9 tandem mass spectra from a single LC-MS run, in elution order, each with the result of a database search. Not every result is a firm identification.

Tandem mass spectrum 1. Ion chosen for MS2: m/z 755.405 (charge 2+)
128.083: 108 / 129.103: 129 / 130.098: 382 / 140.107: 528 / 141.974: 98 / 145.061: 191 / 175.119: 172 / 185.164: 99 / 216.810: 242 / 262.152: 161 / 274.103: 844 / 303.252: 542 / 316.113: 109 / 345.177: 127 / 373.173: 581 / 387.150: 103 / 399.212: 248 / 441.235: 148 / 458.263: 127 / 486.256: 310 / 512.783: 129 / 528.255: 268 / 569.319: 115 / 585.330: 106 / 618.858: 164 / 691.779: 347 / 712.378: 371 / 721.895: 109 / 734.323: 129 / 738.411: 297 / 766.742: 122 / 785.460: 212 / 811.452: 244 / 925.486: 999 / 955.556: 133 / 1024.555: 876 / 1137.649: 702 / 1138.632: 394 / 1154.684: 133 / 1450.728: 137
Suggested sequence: SGEVLVNVK(prop)EHSR
Estimated probability: 90%
Other candidates: n/a
Explained intensity: 60%
Backbone bonds with an ion: 11 of 12
Peak annotations: 175.119 is y1 +R; 262.152 is y2 +S; 399.212 is y3 +H; 528.255 is y4 +E; 712.378 is y5 +K(prop); 811.452 is y6 +V; 925.486 is y7 +N; 1024.555 is y8 +V; 512.783 is y8++; 1137.649 is y9 +L; 569.319 is y9++; 618.858 is y10++ +V; 145.061 is b2 +SG; 274.103 is b3 +E; 373.173 is b4 +V; 486.256 is b5 +L; 585.330 is b6 +V; 345.177 is a4; 458.263 is a5

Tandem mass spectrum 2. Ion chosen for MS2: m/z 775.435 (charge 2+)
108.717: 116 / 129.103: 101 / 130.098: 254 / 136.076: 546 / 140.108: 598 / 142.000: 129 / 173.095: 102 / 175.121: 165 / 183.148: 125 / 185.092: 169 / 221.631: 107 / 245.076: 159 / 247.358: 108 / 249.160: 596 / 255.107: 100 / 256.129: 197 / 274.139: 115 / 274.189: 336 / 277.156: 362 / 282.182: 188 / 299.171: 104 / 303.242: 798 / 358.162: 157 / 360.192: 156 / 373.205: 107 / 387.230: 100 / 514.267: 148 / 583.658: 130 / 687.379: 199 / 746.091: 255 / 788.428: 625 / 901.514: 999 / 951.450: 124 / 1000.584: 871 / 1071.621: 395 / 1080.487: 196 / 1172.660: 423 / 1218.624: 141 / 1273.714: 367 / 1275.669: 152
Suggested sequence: YLTTAVITNK(prop)DVR
Estimated probability: 90%
Other candidates: n/a
Explained intensity: 60%
Backbone bonds with an ion: 9 of 12
Peak annotations: 175.121 is y1 +R; 274.189 is y2 +V; 687.379 is y5 +NK(prop)D; 788.428 is y6 +T; 901.514 is y7 +I; 1000.584 is y8 +V; 1071.621 is y9 +A; 1172.660 is y10 +T; 1273.714 is y11 +T; 277.156 is b2 +YL; 360.192 is b3-H2O; 249.160 is a2; 173.095 is internal TA; 256.129 is internal TTA-H2O; 274.139 is internal TTA; 299.171 is internal NK(prop); 136.076 is Y immonium

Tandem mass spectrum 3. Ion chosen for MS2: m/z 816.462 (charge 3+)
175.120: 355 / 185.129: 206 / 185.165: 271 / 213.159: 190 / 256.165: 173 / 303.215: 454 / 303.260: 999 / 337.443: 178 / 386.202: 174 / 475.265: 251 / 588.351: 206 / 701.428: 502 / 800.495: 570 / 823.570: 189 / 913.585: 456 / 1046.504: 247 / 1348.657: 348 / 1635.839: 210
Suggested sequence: IVSGKDYNVTANSK(prop)LVIITAGAR picked at isotope +1
Estimated probability: 25%
Other candidates: IVSGK(prop)DYNVTANSKLVIITAGAR picked at isotope +1, probability 15%; something else, probability 60%
Peak annotations for the leading candidate: 175.120 is y1 +R; 475.265 is y5; 588.351 is y6 +I; 701.428 is y7 +I; 800.495 is y8 +V; 913.585 is y9 +L; 213.159 is b2 +IV; 185.165 is a2; 386.202 is internal NSK(prop)

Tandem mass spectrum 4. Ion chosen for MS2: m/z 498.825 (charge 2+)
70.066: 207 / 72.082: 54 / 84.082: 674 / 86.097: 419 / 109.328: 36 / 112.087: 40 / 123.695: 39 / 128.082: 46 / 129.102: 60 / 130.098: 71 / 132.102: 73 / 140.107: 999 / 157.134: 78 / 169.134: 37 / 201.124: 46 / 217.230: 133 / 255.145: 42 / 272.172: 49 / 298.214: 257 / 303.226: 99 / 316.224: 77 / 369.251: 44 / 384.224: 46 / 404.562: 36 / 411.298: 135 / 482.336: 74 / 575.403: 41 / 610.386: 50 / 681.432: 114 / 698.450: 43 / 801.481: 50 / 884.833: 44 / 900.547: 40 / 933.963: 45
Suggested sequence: IK(prop)LAQAK(prop)L
Estimated probability: 90%
Other candidates: n/a
Explained intensity: 29%
Backbone bonds with an ion: 5 of 7
Peak annotations: 132.102 is y1 +L; 316.224 is y2 +K(prop); 298.214 is b2 +IK(prop); 411.298 is b3 +L; 482.336 is b4 +A; 681.432 is b6 +QA; 369.251 is y3-H2O; 384.224 is internal QAK(prop); 86.097 is L/I immonium

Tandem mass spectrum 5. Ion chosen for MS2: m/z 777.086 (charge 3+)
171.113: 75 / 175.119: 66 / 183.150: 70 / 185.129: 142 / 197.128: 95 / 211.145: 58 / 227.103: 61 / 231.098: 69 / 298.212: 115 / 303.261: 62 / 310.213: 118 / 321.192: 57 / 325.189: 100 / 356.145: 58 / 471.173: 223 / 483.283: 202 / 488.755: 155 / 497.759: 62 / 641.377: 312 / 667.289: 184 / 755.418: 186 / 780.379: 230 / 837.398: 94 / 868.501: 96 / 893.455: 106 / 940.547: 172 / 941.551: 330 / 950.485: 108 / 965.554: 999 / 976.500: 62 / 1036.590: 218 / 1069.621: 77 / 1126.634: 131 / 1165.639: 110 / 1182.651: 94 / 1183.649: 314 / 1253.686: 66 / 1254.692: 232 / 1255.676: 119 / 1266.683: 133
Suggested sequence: none found

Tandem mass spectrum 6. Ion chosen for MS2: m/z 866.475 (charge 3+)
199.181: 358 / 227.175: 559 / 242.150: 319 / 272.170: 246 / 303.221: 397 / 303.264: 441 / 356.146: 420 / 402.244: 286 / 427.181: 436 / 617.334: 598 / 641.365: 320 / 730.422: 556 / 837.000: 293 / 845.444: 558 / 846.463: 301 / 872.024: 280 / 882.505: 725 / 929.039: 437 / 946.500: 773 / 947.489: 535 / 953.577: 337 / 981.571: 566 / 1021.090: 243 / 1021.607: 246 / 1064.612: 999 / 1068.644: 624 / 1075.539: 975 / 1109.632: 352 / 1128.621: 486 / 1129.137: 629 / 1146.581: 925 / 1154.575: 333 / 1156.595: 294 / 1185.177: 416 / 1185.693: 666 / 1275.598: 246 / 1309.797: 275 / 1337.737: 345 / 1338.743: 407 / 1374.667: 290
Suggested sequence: ERELLGK(prop)VQLDLAETDLSQGVAR picked at isotope +1
Estimated probability: 90%
Other candidates: n/a
Explained intensity: 43%
Backbone bonds with an ion: 13 of 22
Peak annotations: 402.244 is y4; 617.334 is y6 +SQ; 730.422 is y7 +L; 845.444 is y8 +D; 946.500 is y9 +T; 1075.539 is y10 +E; 1146.581 is y11 +A; 1374.667 is y13 +DL; 641.365 is b5; 882.505 is b7 +GK(prop); 981.571 is b8 +V; 1109.632 is b9 +Q; 1337.737 is b11 +LD; 953.577 is a8; 1338.743 is b11 iso1

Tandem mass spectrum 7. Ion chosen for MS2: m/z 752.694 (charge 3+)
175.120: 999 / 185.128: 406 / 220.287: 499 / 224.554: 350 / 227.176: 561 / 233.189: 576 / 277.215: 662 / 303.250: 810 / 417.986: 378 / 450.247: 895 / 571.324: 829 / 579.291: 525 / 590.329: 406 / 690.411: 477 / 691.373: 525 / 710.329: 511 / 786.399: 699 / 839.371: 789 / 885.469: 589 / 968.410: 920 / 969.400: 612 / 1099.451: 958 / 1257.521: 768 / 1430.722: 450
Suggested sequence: (prop)-KTLNASDVLSAMEEMEFQR picked at isotope +1
Estimated probability: 60%
Other candidates: K(prop)TLNASDVLSAMEEMEFQR picked at isotope +1, probability 15%; something else, probability 25%
Peak annotations for the leading candidate: 175.120 is y1 +R; 450.247 is y3 +FQ; 579.291 is y4 +E; 710.329 is y5 +M; 839.371 is y6 +E; 968.410 is y7 +E; 1099.451 is y8 +M; 1257.521 is y10 +SA; 185.128 is b1 +(prop)-K; 786.399 is b7; 885.469 is b8 +V

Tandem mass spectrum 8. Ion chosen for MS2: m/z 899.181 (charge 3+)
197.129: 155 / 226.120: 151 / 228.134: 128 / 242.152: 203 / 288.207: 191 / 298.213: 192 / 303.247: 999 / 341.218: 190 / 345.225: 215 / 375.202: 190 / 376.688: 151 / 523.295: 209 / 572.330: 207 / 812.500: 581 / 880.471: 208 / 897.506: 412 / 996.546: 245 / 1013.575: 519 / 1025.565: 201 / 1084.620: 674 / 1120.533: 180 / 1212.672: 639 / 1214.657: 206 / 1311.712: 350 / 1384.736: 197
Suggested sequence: LK(prop)SIDNGIFVQLVQANSPASLVGLR
Estimated probability: 40%
Other candidates: something else, probability 60%
Peak annotations: 288.207 is y2 +LR; 345.225 is y3 +G; 812.500 is y8; 1013.575 is y10 +NS; 1084.620 is y11 +A; 1212.672 is y12 +Q; 298.213 is b2 +LK(prop); 897.506 is b8; 572.330 is b10++ +FV; 996.546 is y10-NH3; 880.471 is b8-NH3; 228.134 is internal VQ; 242.152 is internal QL; 341.218 is internal VQL; 375.202 is internal FVQ

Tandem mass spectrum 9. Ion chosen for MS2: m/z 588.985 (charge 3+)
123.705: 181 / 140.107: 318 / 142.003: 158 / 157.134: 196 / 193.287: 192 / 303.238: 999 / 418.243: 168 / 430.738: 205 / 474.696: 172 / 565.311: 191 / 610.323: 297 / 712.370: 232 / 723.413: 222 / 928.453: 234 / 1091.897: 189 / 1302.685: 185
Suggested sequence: DPK(prop)NVLITDFFGSVR picked at isotope +1
Estimated probability: 40%
Other candidates: something else, probability 60%
Peak annotations: 418.243 is y4; 565.311 is y5 +F; 712.370 is y6 +F; 928.453 is y8 +TD; 610.323 is b5; 723.413 is b6 +L

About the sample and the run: Organism(s): Homo sapiens. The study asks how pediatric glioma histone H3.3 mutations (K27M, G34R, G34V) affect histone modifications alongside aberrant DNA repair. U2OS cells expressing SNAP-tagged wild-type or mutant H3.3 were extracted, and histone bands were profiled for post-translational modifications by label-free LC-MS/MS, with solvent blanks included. Recorded for this sample: run type: blank. Enzymatic digestion was performed using trypsin. Data were collected with HCD fragmentation on Q Exactive HF.